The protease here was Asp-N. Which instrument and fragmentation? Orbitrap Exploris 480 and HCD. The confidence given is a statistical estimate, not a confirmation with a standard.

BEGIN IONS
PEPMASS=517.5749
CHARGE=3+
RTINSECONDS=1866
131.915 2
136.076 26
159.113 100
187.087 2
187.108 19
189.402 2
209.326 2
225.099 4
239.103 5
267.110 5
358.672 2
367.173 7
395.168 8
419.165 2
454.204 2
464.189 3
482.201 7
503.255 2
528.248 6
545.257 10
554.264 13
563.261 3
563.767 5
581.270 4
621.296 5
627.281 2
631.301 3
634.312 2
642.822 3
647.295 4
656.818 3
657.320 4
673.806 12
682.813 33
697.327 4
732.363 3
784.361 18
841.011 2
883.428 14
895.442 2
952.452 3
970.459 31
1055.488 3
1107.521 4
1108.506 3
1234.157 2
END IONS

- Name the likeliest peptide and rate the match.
  1. SVAGEHSVSGRSSAYG	very strong, 99%

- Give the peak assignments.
  136.08: immonium Y, 159.11: a2+, 187.11: b2+, 225.10: internal-HS, 239.10: y2+, 267.11: internal-EH, 395.17: internal-AGEH, 545.26: y11-H2O++, 554.26: y11++, 563.26: b6-H2O+, 581.27: b6+, 621.30: b13++, 647.30: y13++, 656.82: b14++, 657.32: b14++ iso1, 673.81: y14-H2O++, 682.81: y14++, 697.33: y7+, 784.36: y8+, 883.43: y9+, 952.45: y10-H2O+, 970.46: y10+, 1107.52: y11+

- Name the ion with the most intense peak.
  At m/z 159.113 the ion is a2+, which denotes the first 2 residues (SV), charge 1+, minus CO.

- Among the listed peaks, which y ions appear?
  y2, y7, y8, y9, y10, y11, y13 and y14.

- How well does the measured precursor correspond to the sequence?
  By calculation the m/z is 517.5780, which means an error of -5.9 ppm.